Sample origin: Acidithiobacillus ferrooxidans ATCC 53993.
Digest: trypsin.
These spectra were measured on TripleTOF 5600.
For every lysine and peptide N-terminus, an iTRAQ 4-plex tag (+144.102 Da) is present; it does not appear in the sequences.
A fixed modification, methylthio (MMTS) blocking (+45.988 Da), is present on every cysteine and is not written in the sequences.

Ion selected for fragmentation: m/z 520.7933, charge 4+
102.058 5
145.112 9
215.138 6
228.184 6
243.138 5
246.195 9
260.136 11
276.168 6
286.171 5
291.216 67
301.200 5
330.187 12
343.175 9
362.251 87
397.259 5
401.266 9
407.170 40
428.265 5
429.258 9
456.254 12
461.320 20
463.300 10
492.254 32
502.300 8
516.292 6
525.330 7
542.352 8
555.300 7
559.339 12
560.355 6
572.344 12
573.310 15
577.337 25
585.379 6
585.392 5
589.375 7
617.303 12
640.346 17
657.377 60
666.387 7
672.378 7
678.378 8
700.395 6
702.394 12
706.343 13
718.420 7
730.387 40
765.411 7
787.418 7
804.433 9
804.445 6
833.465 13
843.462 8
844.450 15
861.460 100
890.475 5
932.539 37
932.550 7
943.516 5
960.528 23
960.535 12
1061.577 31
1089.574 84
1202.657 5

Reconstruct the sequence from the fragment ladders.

The precursor has m/z 520.7933 and charge 4+, which gives a neutral mass of 2079.144 Da.

The y-ion series, read from the C-terminus, with a start of 19.018 (water plus a proton):
y1 291.216: +272.198 = K(+144.10)
y2 362.251: +71.035 = A
y3 463.300: +101.049 = T
y(n) 577.337: +114.037 = maybe N, or G + G
y(n) 678.378: +101.041 = T
y(n) 765.411: +87.033 = S
Taking the last y ion from MH+ leaves 1314.74 = a gap (residues unknown)

b ladder (N-terminus first), start = proton (1.007):
b(n) 542.352: +541.345 = a gap (residues unknown)
b(n) 657.377: +115.025 = D
b(n) 804.445: +147.068 = F
b(n) 861.460: +57.015 = G
b(n) 960.535: +99.075 = V
b(n) 1089.574: +129.039 = E
b(n) 1202.657: +113.083 = L/I

Across the two ladders, b 1202.657 to the complement of y 765.411: 113.09 = L/I

These steps get as far as {541.345}DFGVELLST{114.037}TAK, leaving the gaps open. I and L are not distinguished.

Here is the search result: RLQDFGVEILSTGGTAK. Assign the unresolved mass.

(itraq4)-RLQ weighs 541.346, for the gap of 541.345.
GG weighs 114.043, for the gap of 114.037.
Total: 2079.157 Da calculated, 2079.144 Da from the precursor.

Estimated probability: 0.99
Marked peaks: 291.216 y1; 362.251 y2; 397.259 b2-NH3; 463.300 y3; 502.300 y4-H2O; 516.292 parent-H2O^4; 525.330 b3-NH3; 542.352 b3; 559.339 y5-H2O; 577.337 y5; 640.346 b4-NH3; 657.377 b4; 678.378 y6; 765.411 y7; 787.418 b5-NH3; 804.445 b5; 833.465 a6; 843.462 b6-H2O; 844.450 b6-NH3; 861.460 b6; 890.475 y16^2; 932.539 a7; 943.516 b7-NH3; 960.535 b7; 1061.577 a8; 1089.574 b8; 1202.657 b9